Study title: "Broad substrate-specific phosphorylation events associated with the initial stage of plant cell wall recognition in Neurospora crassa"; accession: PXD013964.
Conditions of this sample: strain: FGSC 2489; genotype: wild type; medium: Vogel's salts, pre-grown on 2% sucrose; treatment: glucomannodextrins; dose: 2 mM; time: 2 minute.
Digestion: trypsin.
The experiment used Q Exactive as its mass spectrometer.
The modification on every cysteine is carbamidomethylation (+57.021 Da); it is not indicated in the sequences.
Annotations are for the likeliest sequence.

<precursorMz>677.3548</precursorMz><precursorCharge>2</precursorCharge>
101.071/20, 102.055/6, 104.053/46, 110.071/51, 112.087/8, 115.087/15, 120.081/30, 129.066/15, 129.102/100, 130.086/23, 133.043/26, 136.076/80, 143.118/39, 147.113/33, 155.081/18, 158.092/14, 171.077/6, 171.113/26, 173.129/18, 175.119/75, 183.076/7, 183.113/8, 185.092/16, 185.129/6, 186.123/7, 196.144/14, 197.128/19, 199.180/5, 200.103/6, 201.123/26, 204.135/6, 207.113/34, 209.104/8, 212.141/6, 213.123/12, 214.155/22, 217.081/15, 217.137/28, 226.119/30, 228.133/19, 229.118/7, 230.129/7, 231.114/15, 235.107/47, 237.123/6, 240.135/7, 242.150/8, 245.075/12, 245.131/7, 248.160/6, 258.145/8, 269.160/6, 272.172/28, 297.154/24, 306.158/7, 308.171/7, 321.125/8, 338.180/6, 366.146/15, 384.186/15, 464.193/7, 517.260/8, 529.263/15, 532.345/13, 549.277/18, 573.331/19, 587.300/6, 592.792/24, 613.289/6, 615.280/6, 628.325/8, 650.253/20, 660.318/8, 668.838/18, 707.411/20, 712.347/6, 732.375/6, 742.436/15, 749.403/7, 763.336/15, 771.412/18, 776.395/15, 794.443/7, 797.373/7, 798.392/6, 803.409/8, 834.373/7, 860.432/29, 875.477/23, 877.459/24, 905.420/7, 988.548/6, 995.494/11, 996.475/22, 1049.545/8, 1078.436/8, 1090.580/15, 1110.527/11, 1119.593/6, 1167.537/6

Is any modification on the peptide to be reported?
No modification to report.

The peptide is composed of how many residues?
12 residues in total.

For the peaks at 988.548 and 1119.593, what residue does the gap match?
The distance between the peaks is 131.045, which fits the residue mass of methionine (M), 131.040.

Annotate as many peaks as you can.
102.06 imm. E
104.05 imm. M
129.10 y1-H2O
130.09 y1-NH3
136.08 imm. Y
147.11 y1
207.11 a2
235.11 b2
248.16 y2
366.15 b3
532.35 y5
668.84 prec-NH3^2
875.48 y8
988.55 y9
1119.59 y10

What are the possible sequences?
1) YAMIVEDGKVTK: 0.98

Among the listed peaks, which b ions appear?
b2 and b3.

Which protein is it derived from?
AhpC/TSA family protein (NCU06880, Q7S3H3), residues 165 to 176.